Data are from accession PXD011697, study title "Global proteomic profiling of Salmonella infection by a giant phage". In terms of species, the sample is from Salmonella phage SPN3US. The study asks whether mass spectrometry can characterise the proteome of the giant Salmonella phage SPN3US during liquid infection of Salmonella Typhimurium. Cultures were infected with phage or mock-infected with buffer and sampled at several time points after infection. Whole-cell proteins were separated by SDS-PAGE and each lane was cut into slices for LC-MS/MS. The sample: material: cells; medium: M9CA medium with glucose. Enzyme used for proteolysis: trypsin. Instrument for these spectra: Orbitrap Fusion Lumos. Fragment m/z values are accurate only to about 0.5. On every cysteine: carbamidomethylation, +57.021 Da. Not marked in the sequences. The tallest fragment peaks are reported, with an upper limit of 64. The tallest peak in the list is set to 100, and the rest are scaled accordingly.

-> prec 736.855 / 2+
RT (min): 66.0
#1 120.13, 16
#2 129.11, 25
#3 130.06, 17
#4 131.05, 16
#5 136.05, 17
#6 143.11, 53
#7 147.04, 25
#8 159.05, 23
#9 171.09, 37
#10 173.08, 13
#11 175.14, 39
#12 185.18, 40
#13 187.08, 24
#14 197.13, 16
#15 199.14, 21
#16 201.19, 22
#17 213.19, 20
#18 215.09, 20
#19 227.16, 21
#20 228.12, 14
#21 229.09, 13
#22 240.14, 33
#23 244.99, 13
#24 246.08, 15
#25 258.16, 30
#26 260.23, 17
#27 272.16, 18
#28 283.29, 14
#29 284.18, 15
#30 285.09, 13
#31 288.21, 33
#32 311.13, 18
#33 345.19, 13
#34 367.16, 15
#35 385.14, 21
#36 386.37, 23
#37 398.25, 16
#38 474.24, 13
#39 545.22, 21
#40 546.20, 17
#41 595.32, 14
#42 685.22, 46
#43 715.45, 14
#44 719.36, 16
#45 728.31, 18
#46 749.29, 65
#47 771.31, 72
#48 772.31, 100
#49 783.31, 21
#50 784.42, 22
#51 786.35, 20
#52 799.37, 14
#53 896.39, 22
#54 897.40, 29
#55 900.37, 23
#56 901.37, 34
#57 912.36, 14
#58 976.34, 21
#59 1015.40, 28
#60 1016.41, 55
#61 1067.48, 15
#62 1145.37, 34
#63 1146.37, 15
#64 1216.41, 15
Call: GLSAEDEPEAWLR (99%)
Mods: none; Calculated monoisotopic mass: 1471.6943 Da; Bonds covered: 10 of 12; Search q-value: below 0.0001
Annotated peaks:
m/z 175.14: y1
m/z 288.21: y2
m/z 474.24: y3
m/z 545.22: y4
m/z 771.31: y6
m/z 386.37: y6^2+
m/z 900.37: y7
m/z 1015.40: y8
m/z 171.09: b2
m/z 258.16: b3
m/z 799.37: b8
m/z 240.14: b3-18
m/z 311.13: b4-18
m/z 143.11: a2
m/z 159.05: imm(W)